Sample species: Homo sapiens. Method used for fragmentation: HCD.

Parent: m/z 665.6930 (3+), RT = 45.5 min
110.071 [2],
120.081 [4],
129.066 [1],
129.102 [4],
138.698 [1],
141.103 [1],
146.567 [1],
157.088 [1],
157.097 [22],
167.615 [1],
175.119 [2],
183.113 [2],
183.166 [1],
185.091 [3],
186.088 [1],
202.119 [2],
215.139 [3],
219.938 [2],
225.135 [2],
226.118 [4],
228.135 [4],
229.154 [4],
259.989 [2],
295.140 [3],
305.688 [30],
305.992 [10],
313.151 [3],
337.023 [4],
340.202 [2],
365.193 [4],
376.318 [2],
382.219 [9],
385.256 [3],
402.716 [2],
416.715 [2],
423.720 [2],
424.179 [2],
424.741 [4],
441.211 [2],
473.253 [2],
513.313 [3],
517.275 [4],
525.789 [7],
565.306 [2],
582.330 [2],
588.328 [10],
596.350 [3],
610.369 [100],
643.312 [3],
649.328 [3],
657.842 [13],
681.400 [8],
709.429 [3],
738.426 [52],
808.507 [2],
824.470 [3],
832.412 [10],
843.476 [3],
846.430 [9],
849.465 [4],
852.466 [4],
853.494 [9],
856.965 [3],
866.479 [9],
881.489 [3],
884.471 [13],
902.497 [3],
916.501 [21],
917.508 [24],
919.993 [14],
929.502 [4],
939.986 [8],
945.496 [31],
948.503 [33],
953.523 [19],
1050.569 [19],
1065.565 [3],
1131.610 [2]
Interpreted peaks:
mz,ion
229.154,y2 +PL
385.256,y3 +R
513.313,y4 +Q
610.369,y5 +P
305.688,y5^2
681.400,y6 +A
738.426,y7 +G
866.479,y8 +Q
953.523,y9 +S
1050.569,y10 +P
525.789,y10^2
582.330,y11^2 +L
884.471,y16^2
919.993,y17^2 +A
948.503,y18^2 +G
157.097,b2 +VG
228.135,b3 +A
588.328,b6 +GFR
832.412,b8 +PM[Oxidation]
416.715,b8^2
945.496,b9 +L
473.253,b9^2
565.306,b11^2 +PS
657.842,b13^2 +QG
849.465,y8-17
517.275,y10-17^2
916.501,y18-64^2
939.986,y18-17^2
649.328,b13-17^2
129.102,a2
917.508,a9
129.066,internal-GA
185.091,internal-PS
186.088,internal-QG
226.118,internal-PQ
295.140,internal-PSQ-18
313.151,internal-PSQ
382.219,internal-PQR
441.211,internal-PSQGA
120.081,imm F
Hits:
1. VGAGFRPM[Oxidation]LPSQGAPQRPL	99%
Modifications: oxidation on M8
Monoisotopic mass: 1994.0520 Da
Precursor mass error: +2.6 ppm
Matched intensity: 82%
Cleavages seen: 14 of 18
From protein: Transcription factor 19 (TCF19, Q9Y242)
Position in protein: 145-163
Taxon: Homo sapiens